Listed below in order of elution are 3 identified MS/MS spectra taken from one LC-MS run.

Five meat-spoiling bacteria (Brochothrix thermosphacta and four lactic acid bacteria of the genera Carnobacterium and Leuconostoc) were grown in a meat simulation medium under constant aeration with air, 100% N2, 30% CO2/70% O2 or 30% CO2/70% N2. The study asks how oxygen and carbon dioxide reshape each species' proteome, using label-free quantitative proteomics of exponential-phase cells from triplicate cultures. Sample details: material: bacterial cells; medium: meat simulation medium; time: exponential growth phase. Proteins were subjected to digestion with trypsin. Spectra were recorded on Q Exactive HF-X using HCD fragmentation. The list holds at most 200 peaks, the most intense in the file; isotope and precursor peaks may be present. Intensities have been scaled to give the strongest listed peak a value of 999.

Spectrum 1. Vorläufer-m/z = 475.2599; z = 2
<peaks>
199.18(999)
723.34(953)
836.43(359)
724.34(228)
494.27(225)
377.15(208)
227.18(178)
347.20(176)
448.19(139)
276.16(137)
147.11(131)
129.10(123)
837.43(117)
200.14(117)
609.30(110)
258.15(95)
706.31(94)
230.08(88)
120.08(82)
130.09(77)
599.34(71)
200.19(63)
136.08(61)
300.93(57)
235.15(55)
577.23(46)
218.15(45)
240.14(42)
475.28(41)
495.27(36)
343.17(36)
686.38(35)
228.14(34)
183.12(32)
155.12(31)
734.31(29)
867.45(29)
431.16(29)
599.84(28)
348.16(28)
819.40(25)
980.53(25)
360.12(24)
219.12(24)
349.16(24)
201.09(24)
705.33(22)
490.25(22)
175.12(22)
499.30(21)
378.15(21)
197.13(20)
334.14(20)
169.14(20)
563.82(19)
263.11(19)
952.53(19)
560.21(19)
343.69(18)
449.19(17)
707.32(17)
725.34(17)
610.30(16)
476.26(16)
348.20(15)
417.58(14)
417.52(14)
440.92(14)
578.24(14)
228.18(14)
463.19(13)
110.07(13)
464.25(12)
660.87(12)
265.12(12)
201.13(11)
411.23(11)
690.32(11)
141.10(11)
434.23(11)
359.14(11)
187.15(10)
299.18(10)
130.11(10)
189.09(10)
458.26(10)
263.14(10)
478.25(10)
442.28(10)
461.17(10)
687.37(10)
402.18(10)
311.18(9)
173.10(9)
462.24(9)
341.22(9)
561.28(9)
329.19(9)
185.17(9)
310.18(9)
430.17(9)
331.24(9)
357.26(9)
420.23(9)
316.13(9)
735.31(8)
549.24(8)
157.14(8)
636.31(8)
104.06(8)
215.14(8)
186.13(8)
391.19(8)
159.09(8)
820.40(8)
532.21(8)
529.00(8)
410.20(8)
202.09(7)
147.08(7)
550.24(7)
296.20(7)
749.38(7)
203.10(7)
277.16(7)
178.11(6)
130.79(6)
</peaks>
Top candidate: IINDFAEK
Reliability: confident, 99%
Molecular formula: C43H68N10O14
Monoisotopic mass: 948.4916 Da
Bonds covered: 7 of 7
Source protein: Large ribosomal subunit protein uL10 (rplJ, A0AAW9JVB0)
Residues: 96-103
Assigned peaks: 199.18 is a2, 723.34 is y6, 836.43 is y7, 724.34 is y6 13C, 494.27 is y4, 377.15 is int. NDF, 227.18 is b2, 347.20 is y3, 448.19 is int. NDFA, 276.16 is y2, 147.11 is y1, 129.10 is y1-18, 837.43 is y7 13C, 200.14 is int. IN-28, 609.30 is y5, 258.15 is y2-18, 706.31 is y6-17, 230.08 is int. ND, 120.08 is imm(F), 130.09 is y1-17, 200.19 is a2 13C, 495.27 is y4 13C, 343.17 is int. IND, 228.14 is int. IN, 348.16 is int. FAE, 819.40 is y7-17, 219.12 is int. FA, 201.09 is int. AE, 705.33 is y6-18, 378.15 is int. NDF 13C, 334.14 is int. DFA, 263.11 is int. DF, 449.19 is int. NDFA 13C, 707.32 is y6-17 13C, 725.34 is y6 13C2, 610.30 is y5 13C, 348.20 is y3 13C, 228.18 is b2 13C, 463.19 is int. DFAE, 130.11 is y1-18 13C, 173.10 is int. AE-28, 341.22 is b3, 329.19 is y3-18, 820.40 is y7-17 13C, 410.20 is y7-17^2, 202.09 is int. ND-28, 277.16 is y2 13C

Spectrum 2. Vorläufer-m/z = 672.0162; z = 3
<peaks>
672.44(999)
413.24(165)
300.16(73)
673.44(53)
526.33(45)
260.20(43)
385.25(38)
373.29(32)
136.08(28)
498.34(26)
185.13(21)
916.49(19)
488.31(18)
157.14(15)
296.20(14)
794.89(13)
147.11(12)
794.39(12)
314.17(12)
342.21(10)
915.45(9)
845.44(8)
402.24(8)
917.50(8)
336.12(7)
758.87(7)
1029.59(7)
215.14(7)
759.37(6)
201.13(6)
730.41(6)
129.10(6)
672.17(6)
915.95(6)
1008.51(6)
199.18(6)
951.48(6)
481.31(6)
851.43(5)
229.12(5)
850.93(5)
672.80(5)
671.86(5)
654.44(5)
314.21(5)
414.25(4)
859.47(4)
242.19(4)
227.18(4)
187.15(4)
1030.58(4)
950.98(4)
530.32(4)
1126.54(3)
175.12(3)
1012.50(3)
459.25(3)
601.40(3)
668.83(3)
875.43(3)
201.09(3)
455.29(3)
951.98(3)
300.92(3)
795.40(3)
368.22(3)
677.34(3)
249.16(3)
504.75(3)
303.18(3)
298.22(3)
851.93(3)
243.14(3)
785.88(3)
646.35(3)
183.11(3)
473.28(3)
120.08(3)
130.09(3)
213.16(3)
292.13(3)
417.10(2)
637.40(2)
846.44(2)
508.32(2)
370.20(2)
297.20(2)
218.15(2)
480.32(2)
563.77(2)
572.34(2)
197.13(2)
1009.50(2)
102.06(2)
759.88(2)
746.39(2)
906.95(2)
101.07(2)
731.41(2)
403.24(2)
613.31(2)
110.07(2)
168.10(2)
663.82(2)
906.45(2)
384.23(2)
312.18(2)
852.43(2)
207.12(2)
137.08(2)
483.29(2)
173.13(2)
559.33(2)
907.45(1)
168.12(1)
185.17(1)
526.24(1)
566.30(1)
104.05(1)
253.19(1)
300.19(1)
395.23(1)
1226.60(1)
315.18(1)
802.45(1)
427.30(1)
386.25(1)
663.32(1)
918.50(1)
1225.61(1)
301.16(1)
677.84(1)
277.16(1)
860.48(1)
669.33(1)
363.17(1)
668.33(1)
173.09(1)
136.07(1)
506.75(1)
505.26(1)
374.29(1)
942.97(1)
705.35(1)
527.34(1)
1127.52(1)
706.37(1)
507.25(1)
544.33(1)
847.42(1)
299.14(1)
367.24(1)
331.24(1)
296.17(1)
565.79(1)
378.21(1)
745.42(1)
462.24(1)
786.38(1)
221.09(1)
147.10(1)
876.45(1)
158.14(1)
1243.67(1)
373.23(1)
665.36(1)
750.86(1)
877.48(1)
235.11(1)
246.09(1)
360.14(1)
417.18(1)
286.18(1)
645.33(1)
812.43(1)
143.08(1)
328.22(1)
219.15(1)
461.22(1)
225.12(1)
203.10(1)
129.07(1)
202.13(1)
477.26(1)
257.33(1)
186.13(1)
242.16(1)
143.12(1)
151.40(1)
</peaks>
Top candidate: LAEIAYQVNHETDNIGAR
Reliability: confident, 99%
Molecular formula: C86H136N26O30
Monoisotopic mass: 2012.9916 Da
Bonds covered: 15 of 17
Source protein: ATP-dependent protease ATPase subunit HslU (hslU, A0AAW9K418)
Residues: 404-421
Assigned peaks: 136.08 is imm(Y), 185.13 is b2, 157.14 is a2, 794.89 is y14^2 13C, 794.39 is y14^2, 314.17 is b3, 915.45 is y16^2, 758.87 is y13^2, 759.37 is y13^2 13C, 915.95 is y16^2 13C, 951.48 is y17^2 13C, 851.43 is y15^2 13C, 850.93 is y15^2, 950.98 is y17^2, 530.32 is y5, 1126.54 is y10, 175.12 is y1, 1012.50 is y9, 668.83 is y12-17^2, 875.43 is y8, 951.98 is y17^2 13C2, 795.40 is y14^2 13C2, 677.34 is y12^2, 303.18 is y3, 851.93 is y15^2 13C2, 785.88 is y14-17^2, 563.77 is y10^2, 102.06 is imm(E), 759.88 is y13^2 13C2, 746.39 is y7, 906.95 is y16-18^2 13C, 101.07 is imm(Q), 613.31 is y11^2, 110.07 is imm(H), 906.45 is y16-18^2, 852.43 is y15^2 13C3, 137.08 is imm(Y) 13C, 907.45 is y16-18^2 13C2, 315.18 is b3 13C, 1225.61 is y11, 677.84 is y12^2 13C, 669.33 is y12-17^2 13C, 668.33 is y12-18^2, 506.75 is y9^2, 507.25 is y9^2 13C, 847.42 is b15-18^2, 296.17 is b3-18, 786.38 is y14-17^2 13C, 158.14 is a2 13C, 286.18 is a3, 645.33 is y6
Apparently also in the isolation window: VTIIGGGVSGVNAAK (2+), giving 147.11 is y1, 201.13 is b2, 218.15 is y2, 314.21 is b3, 403.24 is y4, 559.33 is y6, 802.45 is y9, 916.49 is y11, 1029.59 is y12

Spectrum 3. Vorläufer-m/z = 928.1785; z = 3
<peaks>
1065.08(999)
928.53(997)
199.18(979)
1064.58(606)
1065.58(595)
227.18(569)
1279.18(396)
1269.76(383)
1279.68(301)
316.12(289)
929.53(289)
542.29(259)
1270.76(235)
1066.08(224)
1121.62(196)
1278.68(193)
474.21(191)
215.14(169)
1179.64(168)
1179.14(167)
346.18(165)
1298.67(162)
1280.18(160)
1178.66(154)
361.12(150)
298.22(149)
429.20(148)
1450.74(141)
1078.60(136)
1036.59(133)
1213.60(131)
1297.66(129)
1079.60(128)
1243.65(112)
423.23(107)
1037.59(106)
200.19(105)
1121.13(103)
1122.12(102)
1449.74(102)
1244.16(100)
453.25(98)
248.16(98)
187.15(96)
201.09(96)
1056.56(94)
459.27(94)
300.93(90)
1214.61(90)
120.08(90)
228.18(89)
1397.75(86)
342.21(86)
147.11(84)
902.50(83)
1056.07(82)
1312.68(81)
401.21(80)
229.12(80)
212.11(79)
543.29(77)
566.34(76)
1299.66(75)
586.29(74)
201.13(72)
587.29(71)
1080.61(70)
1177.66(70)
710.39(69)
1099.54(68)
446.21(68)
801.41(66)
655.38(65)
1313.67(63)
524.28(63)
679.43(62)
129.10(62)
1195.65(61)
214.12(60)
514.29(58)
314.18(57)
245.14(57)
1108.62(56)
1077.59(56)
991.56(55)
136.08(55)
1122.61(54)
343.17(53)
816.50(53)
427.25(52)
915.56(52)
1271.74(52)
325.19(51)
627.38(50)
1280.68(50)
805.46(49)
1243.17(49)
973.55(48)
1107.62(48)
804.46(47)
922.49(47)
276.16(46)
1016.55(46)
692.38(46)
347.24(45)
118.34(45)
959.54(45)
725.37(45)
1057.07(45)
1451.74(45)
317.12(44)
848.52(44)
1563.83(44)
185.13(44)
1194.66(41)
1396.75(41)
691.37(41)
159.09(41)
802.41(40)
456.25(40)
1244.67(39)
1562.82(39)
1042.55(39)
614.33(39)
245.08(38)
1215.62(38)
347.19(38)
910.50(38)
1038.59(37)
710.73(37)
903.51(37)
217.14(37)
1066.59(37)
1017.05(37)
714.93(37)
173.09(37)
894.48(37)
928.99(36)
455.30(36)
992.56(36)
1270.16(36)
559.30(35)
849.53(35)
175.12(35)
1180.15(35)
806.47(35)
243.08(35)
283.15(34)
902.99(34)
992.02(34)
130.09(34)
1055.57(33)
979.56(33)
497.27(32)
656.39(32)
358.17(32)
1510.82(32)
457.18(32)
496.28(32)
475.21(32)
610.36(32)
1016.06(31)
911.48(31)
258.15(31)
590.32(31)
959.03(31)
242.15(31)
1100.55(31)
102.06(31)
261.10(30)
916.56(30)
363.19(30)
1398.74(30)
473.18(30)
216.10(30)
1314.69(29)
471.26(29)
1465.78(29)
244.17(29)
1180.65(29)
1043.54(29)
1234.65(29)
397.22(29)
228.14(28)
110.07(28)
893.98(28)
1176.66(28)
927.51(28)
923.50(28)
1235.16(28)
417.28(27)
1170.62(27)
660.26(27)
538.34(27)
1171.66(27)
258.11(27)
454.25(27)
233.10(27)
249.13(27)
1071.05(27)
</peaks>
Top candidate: LIAEDLPNLQLLHVNGGALSQYFEK
Reliability: confident, 99%
Molecular formula: C127H200N32O38
Monoisotopic mass: 2781.4701 Da
Bonds covered: 20 of 24
Source protein: tRNA (guanine-N(7)-)-methyltransferase (trmB, A0AAW9JZK3)
Residues: 82-106
Assigned peaks: 1065.08 is y19^2 13C, 199.18 is a2, 1064.58 is y19^2, 1065.58 is y19^2 13C2, 227.18 is b2, 1279.18 is y23^2 13C, 1279.68 is y23^2 13C2, 316.12 is int. AED, 542.29 is b5, 1066.08 is y19^2 13C3, 1278.68 is y23^2, 1280.18 is y23^2 13C3, 298.22 is b3, 429.20 is int. IAED, 1450.74 is y13 13C, 1213.60 is y11, 423.23 is y3, 200.19 is a2 13C, 1121.13 is y20^2, 1449.74 is y13, 453.25 is int. PNLQ, 1056.56 is y19-17^2 13C, 1214.61 is y11 13C, 120.08 is imm(F), 228.18 is b2 13C, 147.11 is y1, 902.50 is y16^2, 1056.07 is y19-17^2, 1312.68 is y12, 543.29 is b5 13C, 566.34 is int. PNLQL, 586.29 is y4, 1099.54 is y10, 655.38 is b6, 1313.67 is y12 13C, 524.28 is b5-18, 679.43 is int. PNLQLL, 129.10 is y1-18, 514.29 is a5, 314.18 is int. IAE, 1108.62 is b10 13C, 991.56 is b19^2, 136.08 is imm(Y), 427.25 is b4, 325.19 is int. LPN, 627.38 is a6, 1243.17 is y22^2, 1107.62 is b10, 922.49 is precursor-17^3, 276.16 is y2, 959.54 is y17^2 13C, 725.37 is y13^2, 1057.07 is y19-17^2 13C2, 1451.74 is y13 13C2, 317.12 is int. AED 13C, 1563.83 is y14 13C, 1562.82 is y14, 1042.55 is y9, 894.48 is y16-17^2 13C, 1270.16 is y23-17^2, 902.99 is y16^2 13C, 130.09 is y1-17, 1055.57 is y19-18^2, 979.56 is b9, 656.39 is b6 13C, 358.17 is int. EDL, 1016.06 is y18^2, 258.15 is y2-18, 959.03 is y17^2, 242.15 is int. GAL, 1100.55 is y10 13C, 102.06 is imm(E), 1043.54 is y9 13C, 1234.65 is y22-17^2, 110.07 is imm(H), 893.98 is y16-17^2, 1235.16 is y22-17^2 13C, 1171.66 is b22-18^2, 454.25 is int. PNLQ 13C